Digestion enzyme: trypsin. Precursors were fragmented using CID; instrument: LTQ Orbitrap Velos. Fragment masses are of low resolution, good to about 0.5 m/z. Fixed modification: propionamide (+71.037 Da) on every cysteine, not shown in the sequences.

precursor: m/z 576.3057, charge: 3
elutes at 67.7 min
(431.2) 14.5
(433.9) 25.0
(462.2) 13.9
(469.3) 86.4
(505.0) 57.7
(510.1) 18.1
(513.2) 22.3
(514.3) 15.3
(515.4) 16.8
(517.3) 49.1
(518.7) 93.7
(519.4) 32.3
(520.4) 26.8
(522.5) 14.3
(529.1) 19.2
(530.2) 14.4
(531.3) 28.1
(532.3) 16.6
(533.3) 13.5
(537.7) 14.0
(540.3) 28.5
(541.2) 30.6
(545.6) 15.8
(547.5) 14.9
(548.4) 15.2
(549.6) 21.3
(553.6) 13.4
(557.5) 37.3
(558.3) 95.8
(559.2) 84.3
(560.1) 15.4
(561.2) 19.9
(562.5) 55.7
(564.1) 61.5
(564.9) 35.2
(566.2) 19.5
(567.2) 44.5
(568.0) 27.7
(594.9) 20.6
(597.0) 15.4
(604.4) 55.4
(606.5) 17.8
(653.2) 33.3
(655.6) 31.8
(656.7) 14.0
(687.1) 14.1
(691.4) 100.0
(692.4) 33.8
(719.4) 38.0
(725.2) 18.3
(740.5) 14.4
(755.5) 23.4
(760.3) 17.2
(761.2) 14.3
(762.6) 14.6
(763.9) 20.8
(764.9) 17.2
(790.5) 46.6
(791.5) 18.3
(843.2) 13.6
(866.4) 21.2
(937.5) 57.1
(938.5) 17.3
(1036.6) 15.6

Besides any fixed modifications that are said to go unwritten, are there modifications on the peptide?
No, none to report.

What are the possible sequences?
LSGFNSIFAVSSIDAAK (near certain)

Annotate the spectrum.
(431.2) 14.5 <y9++>
(433.9) 25.0 <b8++>
(462.2) 13.9 <unassigned>
(469.3) 86.4 <b9++>
(505.0) 57.7 <y10++>
(510.1) 18.1 <unassigned>
(513.2) 22.3 <unassigned>
(514.3) 15.3 <unassigned>
(515.4) 16.8 <unassigned>
(517.3) 49.1 <y5>
(518.7) 93.7 <b10++>
(519.4) 32.3 <unassigned>
(520.4) 26.8 <unassigned>
(522.5) 14.3 <unassigned>
(529.1) 19.2 <unassigned>
(530.2) 14.4 <unassigned>
(531.3) 28.1 <unassigned>
(532.3) 16.6 <unassigned>
(533.3) 13.5 <unassigned>
(537.7) 14.0 <unassigned>
(540.3) 28.5 <unassigned>
(541.2) 30.6 <unassigned>
(545.6) 15.8 <unassigned>
(547.5) 14.9 <unassigned>
(548.4) 15.2 <unassigned>
(549.6) 21.3 <unassigned>
(553.6) 13.4 <unassigned>
(557.5) 37.3 <unassigned>
(558.3) 95.8 <unassigned>
(559.2) 84.3 <unassigned>
(560.1) 15.4 <unassigned>
(561.2) 19.9 <unassigned>
(562.5) 55.7 <b11++>
(564.1) 61.5 <unassigned>
(564.9) 35.2 <unassigned>
(566.2) 19.5 <unassigned>
(567.2) 44.5 <unassigned>
(568.0) 27.7 <unassigned>
(594.9) 20.6 <unassigned>
(597.0) 15.4 <unassigned>
(604.4) 55.4 <y6>
(606.5) 17.8 <unassigned>
(653.2) 33.3 <unassigned>
(655.6) 31.8 <unassigned>
(656.7) 14.0 <unassigned>
(687.1) 14.1 <unassigned>
(691.4) 100.0 <y7>
(692.4) 33.8 <y7 isotope>
(719.4) 38.0 <b7>
(725.2) 18.3 <unassigned>
(740.5) 14.4 <unassigned>
(755.5) 23.4 <unassigned>
(760.3) 17.2 <unassigned>
(761.2) 14.3 <unassigned>
(762.6) 14.6 <unassigned>
(763.9) 20.8 <y15++>
(764.9) 17.2 <unassigned>
(790.5) 46.6 <y8>
(791.5) 18.3 <y8 isotope>
(843.2) 13.6 <unassigned>
(866.4) 21.2 <b8>
(937.5) 57.1 <b9>
(938.5) 17.3 <b9 isotope>
(1036.6) 15.6 <b10>

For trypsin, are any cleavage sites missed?
None present.